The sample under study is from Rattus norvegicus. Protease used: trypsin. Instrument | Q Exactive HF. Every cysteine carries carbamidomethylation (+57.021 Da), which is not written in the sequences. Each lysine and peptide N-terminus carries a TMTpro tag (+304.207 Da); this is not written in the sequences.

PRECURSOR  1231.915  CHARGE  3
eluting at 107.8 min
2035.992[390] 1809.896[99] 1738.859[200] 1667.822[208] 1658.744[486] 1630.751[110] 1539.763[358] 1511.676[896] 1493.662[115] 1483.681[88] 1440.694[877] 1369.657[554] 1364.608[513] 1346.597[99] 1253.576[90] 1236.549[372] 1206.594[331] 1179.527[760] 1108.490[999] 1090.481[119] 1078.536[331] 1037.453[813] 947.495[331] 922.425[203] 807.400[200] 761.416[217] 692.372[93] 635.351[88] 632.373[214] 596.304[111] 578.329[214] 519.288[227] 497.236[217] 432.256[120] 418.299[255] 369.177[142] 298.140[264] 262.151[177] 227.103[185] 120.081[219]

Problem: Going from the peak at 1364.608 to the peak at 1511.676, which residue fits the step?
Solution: They sit 147.068 apart, and that matches phenylalanine (F) (residue mass 147.068).

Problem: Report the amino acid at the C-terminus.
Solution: The residue is arginine (R).

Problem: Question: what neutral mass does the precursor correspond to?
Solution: Taking the proton mass 1.00728 off the m/z and then multiplying by 3 gives 3692.723 Da.

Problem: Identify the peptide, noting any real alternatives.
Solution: LCGGDDDAAGQFFPEAAQVAYQMWELSAVSR (0.99)

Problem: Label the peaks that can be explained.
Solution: {"120.081": "F immonium", "227.103": "PE internal", "262.151": "y2+", "298.140": "PEA internal", "369.177": "PEAA internal", "418.299": "b1+", "432.256": "y4+", "497.236": "PEAAQ internal", "519.288": "y5+", "578.329": "b2+", "596.304": "PEAAQV internal", "632.373": "y6+", "635.351": "b3+", "692.372": "b4+", "761.416": "y7+", "807.400": "b5+", "922.425": "b6+", "947.495": "y8+", "1037.453": "b7+", "1078.536": "y9+", "1090.481": "b8-H2O+", "1108.490": "b8+", "1179.527": "b9+", "1206.594": "y10+", "1236.549": "b10+", "1346.597": "b11-H2O+", "1364.608": "b11+", "1369.657": "y11+", "1440.694": "y12+", "1483.681": "a12+", "1493.662": "b12-H2O+", "1511.676": "b12+", "1539.763": "y13+", "1630.751": "a13+", "1658.744": "b13+", "1667.822": "y14+", "1738.859": "y15+", "1809.896": "y16+", "2035.992": "y18+"}

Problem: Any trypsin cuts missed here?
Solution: No missed cleavages.